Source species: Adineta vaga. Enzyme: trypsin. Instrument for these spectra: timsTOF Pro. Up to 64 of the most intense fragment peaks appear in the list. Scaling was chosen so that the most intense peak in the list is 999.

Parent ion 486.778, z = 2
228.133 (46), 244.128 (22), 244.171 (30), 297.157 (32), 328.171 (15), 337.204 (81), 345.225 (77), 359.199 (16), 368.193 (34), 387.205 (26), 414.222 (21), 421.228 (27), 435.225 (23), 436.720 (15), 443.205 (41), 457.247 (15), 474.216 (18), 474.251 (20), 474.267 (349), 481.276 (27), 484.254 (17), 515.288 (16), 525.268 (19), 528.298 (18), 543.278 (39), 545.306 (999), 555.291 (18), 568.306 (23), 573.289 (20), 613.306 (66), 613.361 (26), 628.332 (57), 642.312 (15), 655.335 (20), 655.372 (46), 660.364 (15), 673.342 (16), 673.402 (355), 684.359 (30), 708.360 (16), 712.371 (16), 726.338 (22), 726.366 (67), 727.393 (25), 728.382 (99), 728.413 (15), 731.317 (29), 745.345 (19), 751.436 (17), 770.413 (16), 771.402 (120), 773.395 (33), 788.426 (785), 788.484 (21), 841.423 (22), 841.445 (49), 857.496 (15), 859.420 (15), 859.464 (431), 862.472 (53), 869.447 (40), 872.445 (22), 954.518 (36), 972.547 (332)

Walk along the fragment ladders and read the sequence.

Precursor at m/z 486.778 and 2+, hence neutral mass 971.541 Da.

y ions: C-terminus first, starting mass water plus a proton (19.018):
y ion 345.225: +326.207 = residues left unassigned
y ion 474.267: +129.042 = E
y ion 545.306: +71.039 = A
y ion 673.402: +128.096 = K
y ion 788.426: +115.024 = D
y ion 859.464: +71.038 = A
From the end of the y ladder to the whole peptide (MH+): 113.08 = L/I

The b ions, taken from the N-terminus, build up from a proton (1.007):
b ion 628.332: +627.325 = residues left unassigned
b ion 727.393: +99.061 = V
Gap from the last b ion to MH+ - H2O: 227.15 = a gap, perhaps A + R, or K + V, or L/I + N, or Q + V

That gives LADKAEV<227.15>; these steps do not settle the rest. Read L as L or I.

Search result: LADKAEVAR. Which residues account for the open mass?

The gap of 227.15 is AR, calculated 227.138.
Peptide mass: 971.540 Da (calculated).

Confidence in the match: 99%
Labelled peaks: internal-DK at 244.128, y6++ at 337.204, y3+ at 345.225, y8-H2O++ at 421.228, y4+ at 474.267, b5-H2O+ at 481.276, y5+ at 545.306, b6+ at 628.332, y6+ at 673.402, b7+ at 727.393, y7-H2O+ at 770.413, y7-NH3+ at 771.402, y7+ at 788.426, y8+ at 859.464, p+ at 972.547